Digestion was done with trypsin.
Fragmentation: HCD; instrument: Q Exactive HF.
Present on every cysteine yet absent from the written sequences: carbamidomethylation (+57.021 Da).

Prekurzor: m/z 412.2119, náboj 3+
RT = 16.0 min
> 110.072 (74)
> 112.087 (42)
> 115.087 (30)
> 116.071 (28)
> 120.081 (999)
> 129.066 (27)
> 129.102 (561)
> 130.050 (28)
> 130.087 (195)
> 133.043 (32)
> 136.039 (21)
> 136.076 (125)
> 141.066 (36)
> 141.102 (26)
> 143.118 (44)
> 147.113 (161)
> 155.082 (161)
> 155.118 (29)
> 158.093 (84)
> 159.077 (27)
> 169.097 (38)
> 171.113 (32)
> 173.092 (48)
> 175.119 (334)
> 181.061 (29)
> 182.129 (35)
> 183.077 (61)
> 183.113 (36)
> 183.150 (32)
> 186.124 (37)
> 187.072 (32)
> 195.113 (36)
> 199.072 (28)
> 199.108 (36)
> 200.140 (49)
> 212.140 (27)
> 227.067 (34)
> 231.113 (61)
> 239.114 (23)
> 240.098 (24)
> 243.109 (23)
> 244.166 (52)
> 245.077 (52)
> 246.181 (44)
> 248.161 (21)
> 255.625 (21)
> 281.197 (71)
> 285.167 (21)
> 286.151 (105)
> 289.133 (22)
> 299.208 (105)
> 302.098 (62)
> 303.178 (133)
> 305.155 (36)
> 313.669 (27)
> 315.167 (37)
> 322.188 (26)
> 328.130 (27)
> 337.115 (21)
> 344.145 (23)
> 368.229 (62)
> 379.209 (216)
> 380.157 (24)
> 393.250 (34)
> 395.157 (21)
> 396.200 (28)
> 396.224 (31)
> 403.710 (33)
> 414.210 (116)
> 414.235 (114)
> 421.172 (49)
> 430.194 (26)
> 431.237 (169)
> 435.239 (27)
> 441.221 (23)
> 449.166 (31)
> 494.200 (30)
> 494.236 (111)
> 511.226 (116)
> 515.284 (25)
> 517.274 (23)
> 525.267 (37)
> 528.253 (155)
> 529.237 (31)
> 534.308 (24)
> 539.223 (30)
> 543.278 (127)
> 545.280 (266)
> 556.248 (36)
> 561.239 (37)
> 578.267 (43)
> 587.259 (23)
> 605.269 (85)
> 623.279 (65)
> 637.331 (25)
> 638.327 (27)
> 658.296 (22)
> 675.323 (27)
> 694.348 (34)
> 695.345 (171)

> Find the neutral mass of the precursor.
Neutral mass: 1233.614 Da; formula: (m/z − 1.00728) × 3.

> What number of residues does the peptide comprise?
A total of 10 residues.

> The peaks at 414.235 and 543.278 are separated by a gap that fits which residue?
Gap 129.043: glutamate (E), residue mass 129.043.

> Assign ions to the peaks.
y1 175.119 | y2 303.178 | y3 431.237 | y4 545.280 | b2 200.140 | b3 299.208 | b4 414.235 | b5 543.278 | y1-NH3 158.093 | y2-H2O 285.167 | y2-NH3 286.151 | y3-NH3 414.210 | y4-NH3 528.253 | y5-NH3 675.323 | b2-H2O 182.129 | b2-NH3 183.113 | b3-H2O 281.197 | b3-H2O 2+ 141.102 | b4-H2O 396.224 | b4-NH3 2+ 199.108 | b5-H2O 525.267 | a5 515.284 | int. AV-CO 143.118 | int. AV 171.113 | int. DE-H2O 227.067 | int. NQ 243.109 | int. DE 245.077 | int. VDE 344.145 | imm(R-NH3) 112.087 | imm(F) 120.081

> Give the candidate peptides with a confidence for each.
KAVDEFNQQR
Match confidence: high

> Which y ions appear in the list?
y1, y2, y3 and y4.